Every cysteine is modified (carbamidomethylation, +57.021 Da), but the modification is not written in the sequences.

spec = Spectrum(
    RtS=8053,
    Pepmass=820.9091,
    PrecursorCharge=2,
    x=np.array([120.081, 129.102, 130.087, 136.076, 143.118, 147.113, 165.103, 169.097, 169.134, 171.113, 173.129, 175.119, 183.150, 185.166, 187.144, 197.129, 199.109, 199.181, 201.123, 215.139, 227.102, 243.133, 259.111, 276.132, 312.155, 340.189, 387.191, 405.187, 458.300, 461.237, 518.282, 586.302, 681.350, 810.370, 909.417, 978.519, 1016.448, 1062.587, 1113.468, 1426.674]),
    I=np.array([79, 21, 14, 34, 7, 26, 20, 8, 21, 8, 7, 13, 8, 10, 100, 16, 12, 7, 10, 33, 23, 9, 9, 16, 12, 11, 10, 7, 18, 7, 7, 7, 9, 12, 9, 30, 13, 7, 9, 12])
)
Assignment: TIGDFEPSLYIEEK
How sure: 90%
Elemental formula: C75H113N15O26
Theoretical neutral mass: 1639.7981 Da
Precursor error: +3.4 ppm
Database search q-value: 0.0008
Measured neutral mass: 1639.804 Da
Residues the ladder does not order: T1-I2, G3-D4, F5-E6, P7-L9, I11-E13
Interpreted peaks: imm(F) (120.081), y1-H2O+ (129.102), y1-NH3+ (130.087), imm(Y) (136.076), internal IG-CO (143.118), y1+ (147.113), internal IG (171.113), internal SL-CO (173.129), a2+ (187.144), b2-H2O+ (197.129), internal EP-CO (199.109), internal SL (201.123), b2+ (215.139), internal EP (227.102), internal IE (243.133), b4+ (387.191), internal PSLY (461.237), y4+ (518.282), y5+ (681.350), y8+ (978.519), y12+ (1426.674)

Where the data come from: Organisms in this study: Caenorhabditis elegans and Homo sapiens. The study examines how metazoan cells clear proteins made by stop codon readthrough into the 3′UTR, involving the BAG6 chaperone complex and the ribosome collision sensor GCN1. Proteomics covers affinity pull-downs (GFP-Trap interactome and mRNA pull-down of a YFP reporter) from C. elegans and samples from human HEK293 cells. The protease here was trypsin. Recorded with HCD fragmentation (instrument: Q Exactive HF).